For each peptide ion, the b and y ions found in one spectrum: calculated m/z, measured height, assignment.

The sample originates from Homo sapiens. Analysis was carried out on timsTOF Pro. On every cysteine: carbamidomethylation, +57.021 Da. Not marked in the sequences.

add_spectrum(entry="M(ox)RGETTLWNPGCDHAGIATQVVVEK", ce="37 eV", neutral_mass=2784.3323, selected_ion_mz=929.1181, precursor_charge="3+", peak_mz=np.array([836.35, 900.38, 553.26, 474.29, 683.87, 1107.00, 375.22, 871.87, 276.16, 767.82, 1320.12, 304.14, 840.92, 591.26, 1206.07, 1419.61, 990.98, 763.89, 873.50, 897.94, 956.93, 701.42, 991.47, 496.24, 1043.61, 1255.60, 1114.65, 1148.57, 573.36, 805.39, 1042.97, 626.36, 490.21, 1105.51, 1156.53]), RelativeIntensity=np.array([100, 79, 73, 70, 65, 60, 59, 59, 58, 55, 55, 51, 50, 47, 47, 45, 44, 44, 44, 44, 38, 36, 35, 34, 33, 33, 24, 24, 21, 21, 19, 10, 9, 9, 9]), assignment=["b14²⁺", "b16²⁺", "b9²⁺", "y4", "y13²⁺", "b20²⁺", "y3", "b15²⁺", "y2", "b13²⁺", "b24²⁺", "b2", "y16²⁺", "b5", "b22²⁺", "b12", "y18²⁺", "y14²⁺", "y8", "y17²⁺", "b17²⁺", "y6", "b8", "b8²⁺", "y10", "b23²⁺", "y11", "y21²⁺", "y5", "b7", "b19²⁺", "y12²⁺", "b4", "b9", "b21²⁺"])

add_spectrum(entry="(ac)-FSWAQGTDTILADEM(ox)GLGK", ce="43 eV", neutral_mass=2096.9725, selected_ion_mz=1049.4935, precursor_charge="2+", peak_mz=np.array([534.23, 650.32, 374.24, 1278.62, 949.47, 521.28, 662.29, 1062.55, 463.20, 1163.60, 1149.52, 765.34, 1036.44, 836.38, 820.36, 719.31, 1436.69]), RelativeIntensity=np.array([100, 98, 89, 65, 64, 55, 50, 50, 48, 48, 34, 29, 29, 27, 26, 14, 12]), assignment=["b4", "y6", "y4", "y12", "y9", "y5", "b5", "y10", "b3", "y11", "b10", "y7", "b9", "y8", "b7", "b6", "y14"])

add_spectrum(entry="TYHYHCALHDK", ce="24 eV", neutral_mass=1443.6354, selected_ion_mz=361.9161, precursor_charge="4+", peak_mz=np.array([399.20, 262.14, 522.24, 402.18, 431.67, 283.12, 743.35, 583.32, 512.28]), RelativeIntensity=np.array([100, 64, 62, 53, 45, 43, 43, 28, 19]), assignment=["y3", "y2", "y8²⁺", "b3", "b6²⁺", "b4²⁺", "y6", "y5", "y4"])

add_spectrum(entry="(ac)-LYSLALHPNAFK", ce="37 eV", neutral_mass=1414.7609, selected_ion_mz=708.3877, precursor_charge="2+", peak_mz=np.array([576.31, 713.37, 319.17, 519.28, 590.32, 897.49, 365.22, 826.46, 479.26, 1097.61, 1122.59, 840.46, 703.40, 406.20, 294.18, 1269.66, 1010.58, 1051.56, 1260.67]), RelativeIntensity=np.array([100, 87, 83, 65, 52, 50, 46, 45, 38, 34, 32, 30, 28, 26, 23, 23, 7, 7, 7]), assignment=["y5", "y6", "b2", "b4", "b5", "y8", "y3", "y7", "y4", "y10", "b10", "b7", "b6", "b3", "y2", "b11", "y9", "b9", "y11"])

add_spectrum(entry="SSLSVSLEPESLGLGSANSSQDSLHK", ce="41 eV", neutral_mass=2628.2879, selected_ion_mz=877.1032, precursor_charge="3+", peak_mz=np.array([800.90, 1078.53, 1128.06, 1035.01, 451.22, 913.95, 1171.58, 757.38, 484.29, 978.47, 672.33, 375.19, 474.26, 700.84, 407.71, 561.29, 727.37, 615.79, 599.31, 1230.57, 674.37, 803.41, 865.42, 901.44, 1343.66, 288.16, 1086.52, 508.24, 814.41, 1015.48, 1271.64, 1286.65, 1173.55, 1400.68]), RelativeIntensity=np.array([100, 98, 94, 79, 65, 65, 63, 54, 52, 52, 49, 47, 46, 45, 45, 44, 41, 40, 39, 38, 35, 27, 25, 24, 24, 23, 22, 20, 20, 18, 10, 9, 8, 8]), assignment=["y16²⁺", "y21²⁺", "y22²⁺", "y20²⁺", "y8²⁺", "y18²⁺", "y23²⁺", "y15²⁺", "y4", "y19²⁺", "y13²⁺", "b4", "b5", "y14²⁺", "y7²⁺", "b6", "y6", "y12²⁺", "y5", "y12", "b7", "b8", "y17²⁺", "y8", "y13", "b3", "y10", "y9²⁺", "y7", "y9", "y25²⁺", "b13", "y11", "y14"])

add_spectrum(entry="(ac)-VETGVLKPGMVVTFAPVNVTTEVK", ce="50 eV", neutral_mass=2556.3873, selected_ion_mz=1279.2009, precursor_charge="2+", peak_mz=np.array([676.39, 1153.63, 246.18, 1054.56, 1571.85, 986.55, 577.32]), RelativeIntensity=np.array([100, 84, 80, 77, 48, 35, 29]), assignment=["y6", "b11", "y2", "b10", "b15", "y9", "y5"])

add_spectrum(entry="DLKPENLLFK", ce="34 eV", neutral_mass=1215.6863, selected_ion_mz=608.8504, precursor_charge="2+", peak_mz=np.array([294.18, 697.35, 634.39, 763.43, 860.49, 520.35]), RelativeIntensity=np.array([100, 73, 63, 40, 32, 11]), assignment=["y2", "b6", "y5", "y6", "y7", "y4"])

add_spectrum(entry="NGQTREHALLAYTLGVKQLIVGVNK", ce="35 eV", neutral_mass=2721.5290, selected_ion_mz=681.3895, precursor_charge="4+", peak_mz=np.array([560.80, 629.40, 677.85, 447.71, 1047.58, 998.64, 728.37, 823.38, 412.19, 417.25, 360.22, 634.41, 1120.59, 596.32, 862.96, 300.13, 766.46, 915.07, 686.32, 577.87, 950.59, 801.98, 516.31, 991.03, 504.25, 684.93, 784.91, 1154.73, 499.82, 894.42, 813.42, 858.52, 870.54, 1531.92, 261.16, 1007.50, 1097.70, 742.48, 557.28, 1191.62]), RelativeIntensity=np.array([100, 99, 77, 72, 64, 60, 54, 51, 45, 44, 43, 40, 40, 38, 38, 38, 38, 37, 36, 36, 36, 35, 34, 33, 31, 30, 29, 29, 28, 28, 28, 27, 25, 17, 15, 14, 13, 12, 6, 6]), assignment=["b10²⁺", "y6", "b12²⁺", "b8²⁺", "b19²⁺", "y9", "b13²⁺", "b7", "b7²⁺", "y4", "y3", "y12²⁺", "b10", "b11²⁺", "b16²⁺", "b3", "y14²⁺", "y17²⁺", "b6", "y11²⁺", "y18²⁺", "y15²⁺", "y5", "b18²⁺", "b9²⁺", "y13²⁺", "b14²⁺", "y11", "y9²⁺", "b8", "b15²⁺", "y16²⁺", "y8", "y14", "y2", "b9", "y10", "y7", "b5", "b11"])

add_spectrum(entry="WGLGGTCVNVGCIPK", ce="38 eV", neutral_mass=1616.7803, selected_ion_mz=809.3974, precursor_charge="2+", peak_mz=np.array([831.38, 574.30, 357.19, 244.11, 945.42, 886.48, 1046.51, 244.17, 517.28, 787.41, 357.25, 1431.71, 1101.51, 1204.58, 1261.60]), RelativeIntensity=np.array([100, 91, 89, 63, 63, 62, 60, 57, 57, 51, 50, 36, 28, 27, 11]), assignment=["b8", "y5", "b3", "b2", "b9", "y8", "y9", "y2", "y4", "y7", "y3", "y14", "b11", "y11", "y12"])

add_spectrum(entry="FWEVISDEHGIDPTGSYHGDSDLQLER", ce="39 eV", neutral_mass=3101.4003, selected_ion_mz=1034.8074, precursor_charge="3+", peak_mz=np.array([837.89, 463.20, 585.28, 951.95, 1385.13, 738.84, 895.40, 1214.54, 334.15, 562.27, 675.35, 1428.64, 860.45, 1032.50, 545.30, 980.46, 975.47, 658.39]), RelativeIntensity=np.array([100, 96, 90, 76, 71, 70, 67, 67, 65, 64, 61, 61, 54, 52, 48, 47, 45, 33]), assignment=["y15²⁺", "b3", "y10²⁺", "y17²⁺", "y25²⁺", "y13²⁺", "y16²⁺", "y22²⁺", "b2", "b4", "b5", "b12", "y7", "y9", "y4", "y18²⁺", "y8", "y5"])

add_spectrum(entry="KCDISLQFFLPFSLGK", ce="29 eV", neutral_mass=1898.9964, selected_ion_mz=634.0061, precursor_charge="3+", peak_mz=np.array([648.37, 845.42, 570.28, 604.28, 761.46, 908.52, 592.33, 496.75, 423.21, 404.16, 359.18, 404.25, 324.69, 992.49, 717.36, 1055.59, 551.32, 317.22, 517.24, 1139.56]), RelativeIntensity=np.array([100, 41, 33, 32, 30, 29, 28, 23, 21, 20, 20, 19, 18, 17, 17, 14, 13, 11, 11, 8]), assignment=["y6", "b7", "b9²⁺", "b5", "y7", "y8", "y10²⁺", "b8²⁺", "b7²⁺", "b3", "b6²⁺", "y4", "y6²⁺", "b8", "b6", "y9", "y5", "y3", "b4", "b9"])

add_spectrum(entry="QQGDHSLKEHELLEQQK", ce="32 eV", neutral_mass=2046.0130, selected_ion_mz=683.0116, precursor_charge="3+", peak_mz=np.array([758.44, 257.12, 641.34, 959.98, 653.26, 741.40, 577.30, 895.96, 809.93, 887.48, 429.17, 512.77, 697.89, 950.96, 886.93, 532.27, 403.23, 766.35, 645.36, 566.23, 1024.54]), RelativeIntensity=np.array([100, 95, 90, 76, 75, 72, 67, 59, 58, 57, 55, 55, 55, 52, 51, 49, 46, 42, 36, 29, 25]), assignment=["y6", "b2", "y10²⁺", "y16²⁺", "b6", "y12²⁺", "y9²⁺", "y15²⁺", "y13²⁺", "y7", "b4", "y8²⁺", "y11²⁺", "b16²⁺", "b15²⁺", "y4", "y3", "b7", "y5", "b5", "y8"])

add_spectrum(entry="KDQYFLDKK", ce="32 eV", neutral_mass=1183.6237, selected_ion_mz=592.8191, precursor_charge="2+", peak_mz=np.array([275.21, 244.13, 390.23, 650.39, 813.45, 941.51, 535.25, 1056.54, 503.32, 910.43, 795.40, 682.32, 372.19, 1038.53]), RelativeIntensity=np.array([100, 68, 64, 61, 58, 54, 52, 48, 44, 35, 35, 30, 27, 18]), assignment=["y2", "b2", "y3", "y5", "y6", "y7", "b4", "y8", "y4", "b7", "b6", "b5", "b3", "b8"])